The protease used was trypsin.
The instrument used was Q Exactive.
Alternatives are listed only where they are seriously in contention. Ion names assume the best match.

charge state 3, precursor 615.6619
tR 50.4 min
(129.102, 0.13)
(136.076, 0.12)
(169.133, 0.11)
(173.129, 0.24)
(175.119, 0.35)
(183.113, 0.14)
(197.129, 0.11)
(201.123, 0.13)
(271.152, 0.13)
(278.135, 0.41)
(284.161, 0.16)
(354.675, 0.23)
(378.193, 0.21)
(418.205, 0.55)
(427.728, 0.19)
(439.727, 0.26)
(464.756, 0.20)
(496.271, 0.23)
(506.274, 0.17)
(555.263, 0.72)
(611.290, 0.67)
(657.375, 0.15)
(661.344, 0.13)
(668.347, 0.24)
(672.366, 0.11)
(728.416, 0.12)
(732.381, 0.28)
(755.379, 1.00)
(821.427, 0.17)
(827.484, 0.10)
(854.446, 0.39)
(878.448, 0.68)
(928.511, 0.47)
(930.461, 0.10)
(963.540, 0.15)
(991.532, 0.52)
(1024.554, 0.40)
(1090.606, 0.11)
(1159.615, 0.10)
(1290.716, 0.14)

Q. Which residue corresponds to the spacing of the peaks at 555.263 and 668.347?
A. Gap of 113.084 observed, consistent with residue mass 113.084 for leucine or isoleucine (L/I).

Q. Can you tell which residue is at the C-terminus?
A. Residue: arginine (R).

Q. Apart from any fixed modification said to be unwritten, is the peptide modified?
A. No.

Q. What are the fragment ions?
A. y1 +R = 175.119; y4 +GAD = 418.205; y5 +H = 555.263; y5^2 = 278.135; y6 +L = 668.347; y7 +S = 755.379; y7^2 = 378.193; y8 +V = 854.446; y8^2 = 427.728; y10 +GL = 1024.554; b2 +NR = 271.152; b5 +PNE = 611.290; b6^2 +P = 354.675; b7 +I = 821.427; b8 +G = 878.448; b8^2 = 439.727; b9 +L = 991.532; b9^2 = 496.271; b10 +V = 1090.606; b12 +SL = 1290.716; b11-H2O = 1159.615; a9 = 963.540; internal SL-CO = 173.129; internal SL-H2O = 183.113; internal SL = 201.123

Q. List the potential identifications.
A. NRPNEPIGLVSLHGADR 0.99

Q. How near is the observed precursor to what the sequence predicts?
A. From the calculated m/z, 615.6624, an error of -0.8 ppm follows.

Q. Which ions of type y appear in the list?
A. y1, y4, y5, y6, y7, y8 and y10.

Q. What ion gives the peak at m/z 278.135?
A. The signal at m/z 278.135 is annotated y5^2: the last 5 residues (HGADR), charge 2+.